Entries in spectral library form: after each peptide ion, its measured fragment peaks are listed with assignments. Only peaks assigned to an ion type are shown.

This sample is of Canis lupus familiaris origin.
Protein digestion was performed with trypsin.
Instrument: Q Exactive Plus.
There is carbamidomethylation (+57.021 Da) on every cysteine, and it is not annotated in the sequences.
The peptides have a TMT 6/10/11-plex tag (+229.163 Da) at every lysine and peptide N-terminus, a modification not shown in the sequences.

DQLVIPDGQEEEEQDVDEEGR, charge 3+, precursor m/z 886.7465
101.071	7 [immonium Q]
102.055	11 [immonium E]
158.093	9 [y1-NH3]
175.119	31 [y1]
213.087	20 [internal PD]
230.170	24 [cleaved tag]
232.140	24 [y2]
241.082	11 [internal EE-H2O]
259.092	6 [internal EE]
270.108	11 [internal PDG]
345.197	7 [b1]
361.184	13 [y3]
398.167	16 [internal PDGQ]
473.256	23 [b2]
490.225	24 [y4]
527.208	9 [internal PDGQE]
558.346	12 [a3]
586.341	55 [b3]
605.250	23 [y5]
656.250	5 [internal PDGQEE]
657.413	10 [a4]
685.409	100 [b4]
704.320	19 [y6]
770.494	6 [a5]
798.492	78 [b5]
819.350	18 [y7]
930.380	6 [y8-NH3]
947.405	10 [y8]
1076.445	19 [y9]
1205.489	11 [y10]
Posterior probability: 99%